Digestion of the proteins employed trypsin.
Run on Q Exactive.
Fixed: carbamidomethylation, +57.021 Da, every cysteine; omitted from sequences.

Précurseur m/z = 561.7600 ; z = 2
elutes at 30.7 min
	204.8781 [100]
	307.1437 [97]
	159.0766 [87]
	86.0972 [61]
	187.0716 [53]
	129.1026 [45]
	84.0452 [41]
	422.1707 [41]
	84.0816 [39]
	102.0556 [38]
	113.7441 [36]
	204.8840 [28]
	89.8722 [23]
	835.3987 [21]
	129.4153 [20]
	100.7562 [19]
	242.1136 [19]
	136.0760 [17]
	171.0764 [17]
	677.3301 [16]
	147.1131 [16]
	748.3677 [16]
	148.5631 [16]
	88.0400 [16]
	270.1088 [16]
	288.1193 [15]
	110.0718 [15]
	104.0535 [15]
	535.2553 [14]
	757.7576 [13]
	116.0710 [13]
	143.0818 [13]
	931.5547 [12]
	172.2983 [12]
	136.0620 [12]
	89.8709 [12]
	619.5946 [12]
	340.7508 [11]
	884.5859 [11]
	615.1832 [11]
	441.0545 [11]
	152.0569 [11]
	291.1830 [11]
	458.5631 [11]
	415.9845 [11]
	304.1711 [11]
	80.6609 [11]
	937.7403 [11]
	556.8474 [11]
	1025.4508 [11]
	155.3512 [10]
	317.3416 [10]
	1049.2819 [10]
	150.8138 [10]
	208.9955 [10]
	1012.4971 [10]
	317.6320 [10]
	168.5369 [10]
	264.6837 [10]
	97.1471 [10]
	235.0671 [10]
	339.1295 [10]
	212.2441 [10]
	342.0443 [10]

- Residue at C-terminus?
  Residue: lysine (K).

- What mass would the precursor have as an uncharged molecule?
  From (m/z − 1.00728) × 2 we get 1121.505 Da.

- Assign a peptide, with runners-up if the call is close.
  DATSAAAIDCK
Confidence: very strong, 99%

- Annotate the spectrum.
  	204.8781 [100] [?]
	307.1437 [97] [y2]
	159.0766 [87] [a2]
	86.0972 [61] [imm. L/I]
	187.0716 [53] [b2]
	129.1026 [45] [y1-H2O]
	84.0452 [41] [?]
	422.1707 [41] [y3]
	84.0816 [39] [imm. K-NH3]
	102.0556 [38] [?]
	113.7441 [36] [?]
	204.8840 [28] [?]
	89.8722 [23] [?]
	835.3987 [21] [y8]
	129.4153 [20] [?]
	100.7562 [19] [?]
	242.1136 [19] [?]
	136.0760 [17] [?]
	171.0764 [17] [?]
	677.3301 [16] [y6]
	147.1131 [16] [y1]
	748.3677 [16] [y7]
	148.5631 [16] [?]
	88.0400 [16] [a1]
	270.1088 [16] [b3-H2O]
	288.1193 [15] [b3]
	110.0718 [15] [?]
	104.0535 [15] [?]
	535.2553 [14] [y4]
	757.7576 [13] [?]
	116.0710 [13] [?]
	143.0818 [13] [?]
	931.5547 [12] [?]
	172.2983 [12] [?]
	136.0620 [12] [?]
	89.8709 [12] [?]
	619.5946 [12] [?]
	340.7508 [11] [?]
	884.5859 [11] [?]
	615.1832 [11] [?]
	441.0545 [11] [?]
	152.0569 [11] [?]
	291.1830 [11] [?]
	458.5631 [11] [?]
	415.9845 [11] [?]
	304.1711 [11] [?]
	80.6609 [11] [?]
	937.7403 [11] [?]
	556.8474 [11] [?]
	1025.4508 [11] [?]
	155.3512 [10] [?]
	317.3416 [10] [?]
	1049.2819 [10] [?]
	150.8138 [10] [?]
	208.9955 [10] [?]
	1012.4971 [10] [?]
	317.6320 [10] [?]
	168.5369 [10] [?]
	264.6837 [10] [?]
	97.1471 [10] [?]
	235.0671 [10] [?]
	339.1295 [10] [?]
	212.2441 [10] [?]
	342.0443 [10] [?]

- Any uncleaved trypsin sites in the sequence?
  No missed cleavages.